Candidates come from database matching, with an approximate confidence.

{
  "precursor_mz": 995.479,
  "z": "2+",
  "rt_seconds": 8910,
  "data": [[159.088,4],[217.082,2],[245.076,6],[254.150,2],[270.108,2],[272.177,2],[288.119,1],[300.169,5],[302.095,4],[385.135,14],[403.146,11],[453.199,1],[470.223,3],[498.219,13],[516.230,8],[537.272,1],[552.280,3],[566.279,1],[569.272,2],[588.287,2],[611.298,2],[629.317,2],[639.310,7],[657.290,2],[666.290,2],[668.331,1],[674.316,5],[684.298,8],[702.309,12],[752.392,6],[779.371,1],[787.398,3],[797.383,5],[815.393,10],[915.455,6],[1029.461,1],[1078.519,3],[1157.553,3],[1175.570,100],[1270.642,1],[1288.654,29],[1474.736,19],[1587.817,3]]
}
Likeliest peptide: DEGTLWLPYYLSNSGFK
Confidence in the match: 99%
Modified residues: none | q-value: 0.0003 | Protein: Carboxylic ester hydrolase (ACE-1, F6LW93) | Residues: 352-368 | Protein's organism: Heligmosomoides polygyrus
Assigned peaks: 1175.570 y10 | 1288.654 y11 | 1474.736 y12 | 385.135 b4-H2O | 498.219 b5-H2O | 702.309 b6 | 403.146 b4 | 815.393 b7 | 516.230 b5 | 684.298 b6-H2O | 639.310 y6 | 915.455 y8 | 752.392 y7 | 245.076 b2 | 797.383 b7-H2O | 300.169 LW internal | 674.316 a6 | 302.095 b3 | 1157.553 y10-H2O | 1587.817 y13 | 1078.519 y9 | 552.280 y5 | 787.398 a7 | 588.287 y10²⁺ | 272.177 LW-CO internal | 270.108 EGT-H2O internal | 217.082 a2 | 288.119 EGT internal | 1270.642 y11-H2O | 537.272 LPYY internal

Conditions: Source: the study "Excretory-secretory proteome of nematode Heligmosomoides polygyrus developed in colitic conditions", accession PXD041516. The sample originates from Heligmosomoides polygyrus bakeri. Sample details: material: excretory-secretory products; time: L4 stage (6 days post infection). Enzyme: trypsin. Acquired on LTQ Orbitrap Elite.